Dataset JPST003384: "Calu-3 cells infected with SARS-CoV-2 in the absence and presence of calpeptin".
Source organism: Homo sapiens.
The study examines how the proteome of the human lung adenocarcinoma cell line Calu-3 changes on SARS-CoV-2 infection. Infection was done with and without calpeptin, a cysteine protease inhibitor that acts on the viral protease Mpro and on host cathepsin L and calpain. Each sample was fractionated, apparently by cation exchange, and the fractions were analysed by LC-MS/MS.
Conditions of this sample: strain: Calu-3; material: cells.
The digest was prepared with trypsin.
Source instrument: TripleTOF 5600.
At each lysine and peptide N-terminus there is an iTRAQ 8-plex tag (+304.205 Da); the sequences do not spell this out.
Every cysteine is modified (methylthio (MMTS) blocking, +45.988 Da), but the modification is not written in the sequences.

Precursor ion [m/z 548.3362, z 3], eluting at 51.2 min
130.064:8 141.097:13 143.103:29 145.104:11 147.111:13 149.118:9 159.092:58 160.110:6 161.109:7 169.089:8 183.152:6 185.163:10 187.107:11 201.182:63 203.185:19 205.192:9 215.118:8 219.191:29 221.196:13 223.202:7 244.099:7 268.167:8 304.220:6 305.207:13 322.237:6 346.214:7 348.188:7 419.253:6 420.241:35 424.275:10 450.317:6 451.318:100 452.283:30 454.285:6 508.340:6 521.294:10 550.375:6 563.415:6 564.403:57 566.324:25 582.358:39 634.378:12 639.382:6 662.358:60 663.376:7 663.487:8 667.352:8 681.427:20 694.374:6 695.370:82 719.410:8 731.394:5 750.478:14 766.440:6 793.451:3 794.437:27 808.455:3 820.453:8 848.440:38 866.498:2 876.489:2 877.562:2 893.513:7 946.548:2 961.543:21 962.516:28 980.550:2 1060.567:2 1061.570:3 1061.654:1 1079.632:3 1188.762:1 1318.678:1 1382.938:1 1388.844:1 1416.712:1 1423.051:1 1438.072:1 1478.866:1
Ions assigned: 451.318 -> y1 +K, 564.403 -> y2 +L, 452.283 -> b1 +F, 566.324 -> b2 +N, 695.370 -> b3 +E, 794.437 -> b4 +V, 893.513 -> b5 +V, 980.550 -> b6 +S, 876.489 -> b5-NH3, 962.516 -> b6-H2O, 766.440 -> a4
Peptide candidates:
- FNEVVSVLK	very strong
Modifications: only the fixed ones; Error: -2.9 ppm; Bond coverage: 8 of 8; Precursor neutral mass: 1641.987 Da